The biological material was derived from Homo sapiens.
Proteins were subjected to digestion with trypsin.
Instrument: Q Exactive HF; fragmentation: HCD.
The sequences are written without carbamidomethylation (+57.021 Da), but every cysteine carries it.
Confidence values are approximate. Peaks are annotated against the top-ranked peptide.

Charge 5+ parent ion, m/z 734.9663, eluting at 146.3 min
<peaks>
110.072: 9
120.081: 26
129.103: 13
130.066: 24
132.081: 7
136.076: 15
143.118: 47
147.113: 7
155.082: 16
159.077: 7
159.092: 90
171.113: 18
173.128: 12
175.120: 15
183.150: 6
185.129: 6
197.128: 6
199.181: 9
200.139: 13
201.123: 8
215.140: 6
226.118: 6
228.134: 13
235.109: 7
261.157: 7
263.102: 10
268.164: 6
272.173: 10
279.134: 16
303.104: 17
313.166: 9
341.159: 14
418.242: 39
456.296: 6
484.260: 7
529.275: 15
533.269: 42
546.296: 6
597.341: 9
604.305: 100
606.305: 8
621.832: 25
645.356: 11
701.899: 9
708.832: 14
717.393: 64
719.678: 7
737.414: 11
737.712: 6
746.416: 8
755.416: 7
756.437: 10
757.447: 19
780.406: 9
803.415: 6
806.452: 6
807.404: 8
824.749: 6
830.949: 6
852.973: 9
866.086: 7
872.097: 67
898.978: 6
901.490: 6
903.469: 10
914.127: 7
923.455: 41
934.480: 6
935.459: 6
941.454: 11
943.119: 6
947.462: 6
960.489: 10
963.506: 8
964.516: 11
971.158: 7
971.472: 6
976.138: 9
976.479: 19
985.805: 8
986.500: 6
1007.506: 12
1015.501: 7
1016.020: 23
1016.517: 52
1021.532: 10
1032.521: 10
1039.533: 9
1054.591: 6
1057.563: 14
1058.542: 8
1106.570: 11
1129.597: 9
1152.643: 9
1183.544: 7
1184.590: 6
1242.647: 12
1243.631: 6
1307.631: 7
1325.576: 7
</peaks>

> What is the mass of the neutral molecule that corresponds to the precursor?
By the relation M = (m/z − 1.00728) × 5, M is 3669.795 Da.

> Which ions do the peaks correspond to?
110.072 [imm H], 143.118 [internal-GL-CO], 155.082 [internal-PG], 159.077 [internal-AS], 159.092 [imm W], 171.113 [internal-GL], 175.120 [y1], 185.129 [internal-AL], 341.159 [internal-PGW], 418.242 [y4], 484.260 [b5], 529.275 [y10 2+], 533.269 [y5], 597.341 [b6], 604.305 [y6], 645.356 [b13 2+], 701.899 [b14 2+], 717.393 [y7], 737.414 [b15 2+], 737.712 [b21 3+], 755.416 [b8], 780.406 [b22 3+], 872.097 [b24 3+], 898.978 [b17 2+], 903.469 [y8], 923.455 [b26 3+], 960.489 [y9], 963.506 [b18 2+], 1039.533 [y10-H2O], 1152.643 [b12], 1307.631 [b24 2+]

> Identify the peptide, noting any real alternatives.
RQGAALASVGQLHLAWHEGLDQCDPGWLADGSVR
Assignment confidence: firm

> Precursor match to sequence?
The computed m/z is 734.9645; the error is therefore +2.5 ppm.

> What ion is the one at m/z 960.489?
The m/z 960.489 peak is y9, meaning the last 9 residues (GWLADGSVR), charge 1+.

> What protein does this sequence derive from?
Neurocan core protein (NCAN, O14594), residues 282 to 315.